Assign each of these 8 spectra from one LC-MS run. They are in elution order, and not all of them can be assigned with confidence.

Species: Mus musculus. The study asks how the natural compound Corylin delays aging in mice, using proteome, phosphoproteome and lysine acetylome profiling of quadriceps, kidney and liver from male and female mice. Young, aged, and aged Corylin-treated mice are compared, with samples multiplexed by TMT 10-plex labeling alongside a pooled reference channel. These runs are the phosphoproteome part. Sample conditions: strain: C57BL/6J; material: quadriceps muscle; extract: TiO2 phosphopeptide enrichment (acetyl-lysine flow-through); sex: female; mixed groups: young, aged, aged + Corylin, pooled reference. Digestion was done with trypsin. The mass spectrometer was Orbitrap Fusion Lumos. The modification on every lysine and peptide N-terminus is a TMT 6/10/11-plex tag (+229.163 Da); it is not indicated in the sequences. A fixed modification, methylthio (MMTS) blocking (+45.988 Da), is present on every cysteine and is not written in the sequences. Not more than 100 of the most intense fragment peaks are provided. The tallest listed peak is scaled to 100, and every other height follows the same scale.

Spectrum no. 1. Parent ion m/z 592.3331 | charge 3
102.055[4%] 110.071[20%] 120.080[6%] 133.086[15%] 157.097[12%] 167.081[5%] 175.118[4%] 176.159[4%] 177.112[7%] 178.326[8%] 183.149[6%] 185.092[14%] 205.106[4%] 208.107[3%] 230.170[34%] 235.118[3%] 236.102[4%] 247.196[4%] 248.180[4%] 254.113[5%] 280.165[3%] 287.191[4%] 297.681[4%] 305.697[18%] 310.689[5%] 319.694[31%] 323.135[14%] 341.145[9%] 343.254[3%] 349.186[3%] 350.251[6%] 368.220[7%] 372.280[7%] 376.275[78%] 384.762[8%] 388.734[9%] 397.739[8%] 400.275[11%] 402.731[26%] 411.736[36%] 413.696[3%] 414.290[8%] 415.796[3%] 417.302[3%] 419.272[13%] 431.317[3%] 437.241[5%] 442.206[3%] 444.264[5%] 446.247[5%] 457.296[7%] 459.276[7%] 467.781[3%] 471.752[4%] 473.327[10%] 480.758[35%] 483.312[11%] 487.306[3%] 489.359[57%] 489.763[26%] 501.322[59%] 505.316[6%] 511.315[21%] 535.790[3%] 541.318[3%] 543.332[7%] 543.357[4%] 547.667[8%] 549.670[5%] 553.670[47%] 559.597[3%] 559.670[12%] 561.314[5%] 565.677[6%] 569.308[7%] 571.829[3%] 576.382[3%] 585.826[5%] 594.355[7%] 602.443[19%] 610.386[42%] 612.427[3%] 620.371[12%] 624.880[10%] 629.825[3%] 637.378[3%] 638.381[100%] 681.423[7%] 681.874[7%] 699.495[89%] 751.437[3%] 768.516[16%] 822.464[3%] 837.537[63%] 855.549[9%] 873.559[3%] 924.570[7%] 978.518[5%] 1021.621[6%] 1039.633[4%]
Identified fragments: 376.275 (y1); 489.359 (y2); 602.443 (y3); 699.495 (y4); 350.251 (y4++); 569.308 (y8++); 287.191 (b1); 400.275 (b2); 501.322 (b3); 638.381 (b4); 319.694 (b4++); 368.220 (b5++); 822.464 (b6); 411.736 (b6++); 768.516 (y5-H3PO4); 384.762 (y5-H3PO4++); 855.549 (y6-H3PO4); 1039.633 (y8-H3PO4); 483.312 (b3-H2O); 620.371 (b4-H2O); 310.689 (b4-H2O++); 402.731 (b6-H2O++); 446.247 (b7-H2O++); 978.518 (b8-H3PO4); 489.763 (b8-H3PO4++); 372.280 (a2); 473.327 (a3); 610.386 (a4); 559.670 (prec-H3PO4+++); 157.097 (internal PS-CO); 167.081 (internal PS-H2O); 185.092 (internal PS); 235.118 (internal HP); 110.071 (imm. H); 230.170 (cleaved tag)
Ranked matches:
- GLTHPSSS[Phospho]PLLK: medium
- GLTHPS[Phospho]SSPLLK: very low
- GLTHPSS[Phospho]SPLLK: very low
Localization is not certain.

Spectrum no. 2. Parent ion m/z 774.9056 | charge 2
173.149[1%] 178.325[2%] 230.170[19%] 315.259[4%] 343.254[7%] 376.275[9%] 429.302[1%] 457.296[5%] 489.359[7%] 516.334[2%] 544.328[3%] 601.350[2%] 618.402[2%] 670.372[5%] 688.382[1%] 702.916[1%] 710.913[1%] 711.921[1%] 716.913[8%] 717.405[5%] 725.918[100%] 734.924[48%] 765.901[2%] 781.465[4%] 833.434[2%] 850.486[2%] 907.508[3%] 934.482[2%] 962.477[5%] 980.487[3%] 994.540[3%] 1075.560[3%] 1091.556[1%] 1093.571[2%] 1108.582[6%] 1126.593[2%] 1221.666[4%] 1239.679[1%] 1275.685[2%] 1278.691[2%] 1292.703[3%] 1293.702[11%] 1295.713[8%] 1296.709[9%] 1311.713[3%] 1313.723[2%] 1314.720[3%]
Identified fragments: 376.275 (y1); 489.359 (y2); 618.402 (y3); 781.465 (y4); 343.254 (b1); 457.296 (b2); 544.328 (b3); 601.350 (b4); 850.486 (y5-H3PO4); 907.508 (y6-H3PO4); 994.540 (y7-H3PO4); 1108.582 (y8-H3PO4); 670.372 (b5-H3PO4); 833.434 (b6-H3PO4); 962.477 (b7-H3PO4); 1075.560 (b8-H3PO4); 315.259 (a1); 429.302 (a2); 516.334 (a3); 725.918 (prec-H3PO4++); 765.901 (prec-H2O++); 230.170 (cleaved tag)
Ranked matches:
- LNSGS[Phospho]YELK: high
Precursor error: -2.3 ppm; Explained intensity: 61%

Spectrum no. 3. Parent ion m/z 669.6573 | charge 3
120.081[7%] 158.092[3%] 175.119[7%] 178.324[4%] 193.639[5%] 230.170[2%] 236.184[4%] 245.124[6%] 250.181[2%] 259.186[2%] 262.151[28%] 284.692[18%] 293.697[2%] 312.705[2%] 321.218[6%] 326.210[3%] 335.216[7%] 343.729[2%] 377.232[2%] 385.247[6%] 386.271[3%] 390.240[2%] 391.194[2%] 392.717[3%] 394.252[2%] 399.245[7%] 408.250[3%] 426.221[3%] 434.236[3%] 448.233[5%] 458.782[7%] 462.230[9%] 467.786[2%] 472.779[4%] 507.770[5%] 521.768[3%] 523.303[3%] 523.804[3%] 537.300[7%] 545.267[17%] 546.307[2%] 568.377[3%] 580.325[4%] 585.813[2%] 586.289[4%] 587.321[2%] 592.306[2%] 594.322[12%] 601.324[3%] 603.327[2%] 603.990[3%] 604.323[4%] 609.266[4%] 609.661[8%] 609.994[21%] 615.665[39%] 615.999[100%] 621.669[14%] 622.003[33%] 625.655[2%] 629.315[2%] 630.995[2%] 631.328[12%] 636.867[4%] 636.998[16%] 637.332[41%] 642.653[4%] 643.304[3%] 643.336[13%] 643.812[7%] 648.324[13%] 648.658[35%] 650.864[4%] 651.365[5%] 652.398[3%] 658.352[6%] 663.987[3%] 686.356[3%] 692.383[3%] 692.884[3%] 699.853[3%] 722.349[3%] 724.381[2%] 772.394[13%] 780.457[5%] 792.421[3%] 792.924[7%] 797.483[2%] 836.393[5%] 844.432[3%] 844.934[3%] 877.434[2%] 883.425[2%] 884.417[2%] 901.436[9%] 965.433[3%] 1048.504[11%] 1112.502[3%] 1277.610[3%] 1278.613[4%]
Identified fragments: 175.119 (y1); 262.151 (y2); 391.194 (y3); 462.230 (y4); 609.266 (y5); 722.349 (y6); 836.393 (y7); 965.433 (y8); 1112.502 (y9); 386.271 (b1); 193.639 (b1++); 250.181 (b2++); 448.233 (b5++); 521.768 (b6++); 586.289 (b7++); 643.304 (b8++); 699.853 (b9++); 158.092 (y1-NH3); 245.124 (y2-NH3); 545.267 (y5-CH4SO); 658.352 (y6-CH4SO); 772.394 (y7-CH4SO); 901.436 (y8-CH4SO); 1048.504 (y9-CH4SO); 1277.610 (y11-CH4SO); 568.377 (b3-H3PO4); 284.692 (b3-H3PO4++); 335.216 (b4-H3PO4++); 797.483 (b5-H3PO4); 399.245 (b5-H3PO4++); 472.779 (b6-H3PO4++); 537.300 (b7-H3PO4++); 594.322 (b8-H3PO4++); 650.864 (b9-H3PO4++); 724.381 (b10-H3PO4++); 636.998 (prec-H3PO4+++); 648.324 (prec-CH4SO+++); 663.987 (prec-NH3+++); 120.081 (imm. F); 230.170 (cleaved tag); 651.365 (b9-H3PO4++ isotope); 1278.613 (y11-CH4SO isotope)
Ranked matches:
- RLS[Phospho]TQFENLM[Oxidation]AESR: fairly high
- RLST[Phospho]QFENLM[Oxidation]AESR: very low
Localization is not certain.
Precursor error: +0.3 ppm; Explained intensity: 37%

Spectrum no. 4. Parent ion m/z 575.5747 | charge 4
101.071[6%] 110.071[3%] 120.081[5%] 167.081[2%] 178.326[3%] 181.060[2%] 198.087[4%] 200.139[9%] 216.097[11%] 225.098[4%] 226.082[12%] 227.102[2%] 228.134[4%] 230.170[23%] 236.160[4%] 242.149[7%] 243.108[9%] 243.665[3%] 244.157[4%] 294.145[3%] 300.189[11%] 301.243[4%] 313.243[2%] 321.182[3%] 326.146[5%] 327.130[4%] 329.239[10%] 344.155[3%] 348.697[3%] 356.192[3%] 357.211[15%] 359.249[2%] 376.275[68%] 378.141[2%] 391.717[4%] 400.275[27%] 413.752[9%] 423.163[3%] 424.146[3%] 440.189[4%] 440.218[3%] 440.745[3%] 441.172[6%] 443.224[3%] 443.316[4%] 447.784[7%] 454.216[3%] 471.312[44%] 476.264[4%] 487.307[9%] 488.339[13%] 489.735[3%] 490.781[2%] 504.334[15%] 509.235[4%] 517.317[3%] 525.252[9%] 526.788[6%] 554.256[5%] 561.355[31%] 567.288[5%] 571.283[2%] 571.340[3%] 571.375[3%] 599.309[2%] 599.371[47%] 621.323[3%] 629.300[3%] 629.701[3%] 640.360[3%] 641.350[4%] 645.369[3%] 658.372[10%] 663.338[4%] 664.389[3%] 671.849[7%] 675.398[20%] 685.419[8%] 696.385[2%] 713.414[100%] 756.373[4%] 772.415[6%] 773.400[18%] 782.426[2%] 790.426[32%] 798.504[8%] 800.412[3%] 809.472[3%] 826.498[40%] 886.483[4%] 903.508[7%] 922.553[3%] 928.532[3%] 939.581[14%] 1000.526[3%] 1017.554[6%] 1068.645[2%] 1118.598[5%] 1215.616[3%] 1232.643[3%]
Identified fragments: 376.275 (y1); 504.334 (y2); 561.355 (y3); 675.398 (y4); 790.426 (y5); 903.508 (y6); 1017.554 (y7); 1118.598 (y8); 1232.643 (y9); 329.239 (b1); 400.275 (b2); 471.312 (b3); 599.371 (b4); 713.414 (b5); 826.498 (b6); 939.581 (b7); 359.249 (y1-NH3); 487.307 (y2-NH3); 244.157 (y2-NH3++); 658.372 (y4-NH3); 772.415 (y5-H2O); 773.400 (y5-NH3); 886.483 (y6-NH3); 1000.526 (y7-NH3); 1215.616 (y9-NH3); 671.849 (y10-H2O++); 696.385 (b5-NH3); 809.472 (b6-NH3); 922.553 (b7-NH3); 301.243 (a1); 443.316 (a3); 571.375 (a4); 685.419 (a5); 798.504 (a6); 198.087 (internal NT-H2O); 200.139 (internal NL-CO); 216.097 (internal NT); 228.134 (internal NL); 242.149 (internal IQ); 243.108 (internal QN); 326.146 (internal QNT-H2O); 344.155 (internal QNT); 356.192 (internal QNL); 443.224 (internal NTNI); 101.071 (imm. Q); 230.170 (cleaved tag)
Ranked matches:
- VAAQNLIQNTNIDNGQK: high
Precursor error: -0.0 ppm; Explained intensity: 74%

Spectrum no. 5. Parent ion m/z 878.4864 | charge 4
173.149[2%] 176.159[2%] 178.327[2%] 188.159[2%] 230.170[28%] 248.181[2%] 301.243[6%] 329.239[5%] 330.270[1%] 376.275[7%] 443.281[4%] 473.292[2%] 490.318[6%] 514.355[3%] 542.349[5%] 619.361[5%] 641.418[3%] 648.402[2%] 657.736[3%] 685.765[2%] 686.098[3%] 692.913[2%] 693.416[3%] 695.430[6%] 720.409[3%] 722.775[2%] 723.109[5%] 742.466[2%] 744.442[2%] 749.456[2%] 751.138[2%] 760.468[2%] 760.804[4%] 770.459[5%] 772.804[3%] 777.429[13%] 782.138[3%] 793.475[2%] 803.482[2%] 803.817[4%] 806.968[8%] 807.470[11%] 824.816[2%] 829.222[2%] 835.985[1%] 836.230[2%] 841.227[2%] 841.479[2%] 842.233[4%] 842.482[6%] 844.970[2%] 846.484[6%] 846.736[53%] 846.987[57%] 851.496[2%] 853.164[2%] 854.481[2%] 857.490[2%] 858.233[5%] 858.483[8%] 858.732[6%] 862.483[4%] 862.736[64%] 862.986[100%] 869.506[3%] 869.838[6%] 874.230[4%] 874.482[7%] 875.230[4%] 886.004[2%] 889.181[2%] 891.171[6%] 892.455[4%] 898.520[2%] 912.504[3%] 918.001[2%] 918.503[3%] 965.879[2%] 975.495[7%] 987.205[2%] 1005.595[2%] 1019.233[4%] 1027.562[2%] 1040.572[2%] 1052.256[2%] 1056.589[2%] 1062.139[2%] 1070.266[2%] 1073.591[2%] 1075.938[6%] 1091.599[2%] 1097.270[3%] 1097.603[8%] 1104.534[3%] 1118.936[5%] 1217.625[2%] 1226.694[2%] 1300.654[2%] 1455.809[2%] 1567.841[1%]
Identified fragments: 376.275 (y1); 490.318 (y2); 619.361 (y3); 720.409 (y4); 777.429 (y5); 892.455 (y6); 329.239 (b1); 443.281 (b2); 542.349 (b3); 641.418 (b4); 770.459 (b5); 898.520 (b6); 1027.562 (b7); 692.913 (b8++); 749.456 (b9++); 806.968 (b10++); 824.816 (b15+++); 473.292 (y2-NH3); 975.495 (y7-CH4SO); 1104.534 (y8-CH4SO); 1217.625 (y9-CH4SO); 301.243 (a1); 514.355 (a3); 742.466 (a5); 862.483 (prec-CH4SO++++); 874.230 (prec-NH3++++); 230.170 (cleaved tag); 693.416 (b8++ isotope); 807.470 (b10++ isotope); 874.482 (prec-NH3++++ isotope)
Ranked matches:
- VNVVEQEKIDKLM[Oxidation]IEM[Oxidation]DGTENK: fairly high
Precursor error: +0.9 ppm; Explained intensity: 25%

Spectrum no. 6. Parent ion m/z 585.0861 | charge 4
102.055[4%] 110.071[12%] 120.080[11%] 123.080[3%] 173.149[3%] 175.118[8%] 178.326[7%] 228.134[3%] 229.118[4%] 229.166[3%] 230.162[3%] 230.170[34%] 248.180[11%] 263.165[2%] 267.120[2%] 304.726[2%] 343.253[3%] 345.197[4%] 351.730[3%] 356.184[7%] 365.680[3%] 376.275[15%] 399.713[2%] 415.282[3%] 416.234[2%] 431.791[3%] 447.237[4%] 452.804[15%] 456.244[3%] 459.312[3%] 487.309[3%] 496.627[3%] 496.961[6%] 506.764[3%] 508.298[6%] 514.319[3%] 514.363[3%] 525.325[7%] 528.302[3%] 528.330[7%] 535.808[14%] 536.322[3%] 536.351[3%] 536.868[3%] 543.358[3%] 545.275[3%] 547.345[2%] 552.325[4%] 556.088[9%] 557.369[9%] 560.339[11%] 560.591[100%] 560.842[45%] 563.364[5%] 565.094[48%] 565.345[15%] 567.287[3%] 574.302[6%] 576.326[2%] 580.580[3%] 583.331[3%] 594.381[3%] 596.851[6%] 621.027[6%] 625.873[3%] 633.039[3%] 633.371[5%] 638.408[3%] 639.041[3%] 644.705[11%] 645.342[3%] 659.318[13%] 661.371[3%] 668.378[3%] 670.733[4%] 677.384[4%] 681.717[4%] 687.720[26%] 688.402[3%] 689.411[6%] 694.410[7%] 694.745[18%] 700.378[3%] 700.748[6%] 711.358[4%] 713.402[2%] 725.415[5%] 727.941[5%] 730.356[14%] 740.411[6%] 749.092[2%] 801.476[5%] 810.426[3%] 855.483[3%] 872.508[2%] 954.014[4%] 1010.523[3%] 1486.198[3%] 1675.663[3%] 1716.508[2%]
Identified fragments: 175.118 (y1); 525.325 (y4); 263.165 (y4++); 638.408 (y5); 872.508 (y7); 535.808 (y9++); 343.253 (b1); 547.345 (b3); 452.804 (b4++); 508.298 (y4-NH3); 855.483 (y7-NH3); 668.378 (y12-H3PO4++); 727.941 (b10-H3PO4++); 801.476 (b11-H3PO4++); 560.591 (prec-H3PO4++++); 580.580 (prec-H2O++++); 120.080 (imm. F); 230.170 (cleaved tag); 560.842 (prec-H3PO4++++ isotope)
Ranked matches:
- LGFKPVS[Phospho]PTSFLPRPR: high
Precursor error: -1.0 ppm; Explained intensity: 37%

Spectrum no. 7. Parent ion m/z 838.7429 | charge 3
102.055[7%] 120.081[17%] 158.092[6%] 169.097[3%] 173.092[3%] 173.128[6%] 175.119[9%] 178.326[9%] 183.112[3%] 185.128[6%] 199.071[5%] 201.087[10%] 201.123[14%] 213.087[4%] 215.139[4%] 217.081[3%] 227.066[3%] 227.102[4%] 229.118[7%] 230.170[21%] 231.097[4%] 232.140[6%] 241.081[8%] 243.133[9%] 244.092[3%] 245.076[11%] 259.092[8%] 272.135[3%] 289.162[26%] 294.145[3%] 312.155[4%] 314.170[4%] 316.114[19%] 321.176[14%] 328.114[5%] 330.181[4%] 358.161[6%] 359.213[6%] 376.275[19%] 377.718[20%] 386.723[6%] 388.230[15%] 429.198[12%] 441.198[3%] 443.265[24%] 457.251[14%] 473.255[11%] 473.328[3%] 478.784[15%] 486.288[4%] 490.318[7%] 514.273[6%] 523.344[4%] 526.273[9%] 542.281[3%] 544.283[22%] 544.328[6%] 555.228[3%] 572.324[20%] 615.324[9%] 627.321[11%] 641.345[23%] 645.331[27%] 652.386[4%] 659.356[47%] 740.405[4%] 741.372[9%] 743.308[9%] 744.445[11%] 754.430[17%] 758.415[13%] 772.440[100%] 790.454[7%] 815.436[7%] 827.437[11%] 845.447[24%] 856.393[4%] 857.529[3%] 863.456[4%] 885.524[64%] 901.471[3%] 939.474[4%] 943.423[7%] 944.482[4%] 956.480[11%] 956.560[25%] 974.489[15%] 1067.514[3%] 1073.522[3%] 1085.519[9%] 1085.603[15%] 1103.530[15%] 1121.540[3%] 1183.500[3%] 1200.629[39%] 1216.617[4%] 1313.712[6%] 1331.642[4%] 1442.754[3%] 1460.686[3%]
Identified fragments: 175.119 (y1); 232.140 (y2); 289.162 (y3); 388.230 (y4); 555.228 (y5); 743.308 (y7); 856.393 (y8); 943.423 (y9); 359.213 (b1); 473.255 (b2); 572.324 (b3); 659.356 (b4); 772.440 (b5); 885.524 (b6); 956.560 (b7); 1085.603 (b8); 1200.629 (b9); 1313.712 (b10); 1442.754 (b11); 158.092 (y1-NH3); 272.135 (y3-NH3); 457.251 (y5-H3PO4); 544.283 (y6-H3PO4); 645.331 (y7-H3PO4); 758.415 (y8-H3PO4); 845.447 (y9-H3PO4); 974.489 (y10-H3PO4); 1103.530 (y11-H3PO4); 1183.500 (y11-H2O); 1216.617 (y12-H3PO4); 1331.642 (y13-H3PO4); 1460.686 (y14-H3PO4); 641.345 (b4-H2O); 754.430 (b5-H2O); 544.328 (a3); 744.445 (a5); 857.529 (a6); 173.092 (internal AE-CO); 173.128 (internal SL-CO); 183.112 (internal SL-H2O); 185.128 (internal LA); 199.071 (internal ES-H2O); 201.087 (internal AE); 201.123 (internal SL); 215.139 (internal LT); 217.081 (internal ES); 227.066 (internal ED-H2O); 229.118 (internal DL); 231.097 (internal EE-CO); 241.081 (internal EE-H2O); 243.133 (internal LE); 245.076 (internal ED); 259.092 (internal EE); 314.170 (internal LAE); 316.114 (internal AED); 358.161 (internal EDL); 429.198 (internal LAED); 102.055 (imm. E); 230.170 (cleaved tag)
Ranked matches:
- ENVSLLAEDLEESLTSS[Phospho]VGGR: high
Precursor error: -1.3 ppm; Explained intensity: 73%

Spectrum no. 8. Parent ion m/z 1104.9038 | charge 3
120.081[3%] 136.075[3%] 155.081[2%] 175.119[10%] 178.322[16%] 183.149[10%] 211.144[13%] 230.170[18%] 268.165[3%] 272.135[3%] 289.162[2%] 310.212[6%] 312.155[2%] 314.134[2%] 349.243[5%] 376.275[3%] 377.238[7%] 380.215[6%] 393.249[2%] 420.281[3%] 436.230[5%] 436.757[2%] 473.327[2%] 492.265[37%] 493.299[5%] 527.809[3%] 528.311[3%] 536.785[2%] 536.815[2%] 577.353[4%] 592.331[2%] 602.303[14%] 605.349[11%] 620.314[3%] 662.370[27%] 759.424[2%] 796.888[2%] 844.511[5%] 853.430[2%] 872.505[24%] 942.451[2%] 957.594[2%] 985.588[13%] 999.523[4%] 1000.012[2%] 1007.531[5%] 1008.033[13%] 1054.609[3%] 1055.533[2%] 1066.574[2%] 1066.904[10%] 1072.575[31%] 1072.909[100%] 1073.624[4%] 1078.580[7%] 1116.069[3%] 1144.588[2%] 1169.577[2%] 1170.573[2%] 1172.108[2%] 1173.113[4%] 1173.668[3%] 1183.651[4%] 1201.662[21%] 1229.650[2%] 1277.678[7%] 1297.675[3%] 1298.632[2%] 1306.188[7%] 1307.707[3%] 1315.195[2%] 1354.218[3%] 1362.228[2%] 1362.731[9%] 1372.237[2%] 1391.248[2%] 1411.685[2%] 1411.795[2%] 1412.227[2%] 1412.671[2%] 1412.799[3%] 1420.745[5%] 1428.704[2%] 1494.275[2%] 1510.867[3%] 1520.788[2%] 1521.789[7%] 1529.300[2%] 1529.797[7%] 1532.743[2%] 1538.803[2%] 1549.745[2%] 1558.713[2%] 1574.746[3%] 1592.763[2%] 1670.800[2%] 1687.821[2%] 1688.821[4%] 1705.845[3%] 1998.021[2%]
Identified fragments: 175.119 (y1); 289.162 (y2); 436.230 (y3); 620.314 (y5); 377.238 (b1); 492.265 (b2); 605.349 (b3); 662.370 (b4); 759.424 (b5); 872.505 (b6); 985.588 (b7); 1201.662 (b9); 1411.795 (b11); 1510.867 (b12); 272.135 (y2-NH3); 602.303 (y5-H2O); 536.785 (y9-H3PO4++); 1428.704 (y12-H3PO4); 942.451 (y15-H2O++); 1007.531 (y17-H3PO4++); 1172.108 (y20-H3PO4++); 1362.228 (y24-H3PO4++); 1054.609 (b8-H2O); 1183.651 (b9-H2O); 349.243 (a1); 577.353 (a3); 844.511 (a6); 957.594 (a7); 1173.668 (a9); 155.081 (internal GP); 183.149 (internal PL-CO); 211.144 (internal PL); 268.165 (internal LGP); 310.212 (internal PLV); 314.134 (internal SEP); 120.081 (imm. F); 136.075 (imm. Y); 230.170 (cleaved tag); 1412.799 (b11 isotope)
Ranked matches:
- FDLGPLLSEPLVLYNQNLS[Phospho]NRPSFNR: medium
- FDLGPLLSEPLVLYNQNLSNRPS[Phospho]FNR: very low
Localization is not certain.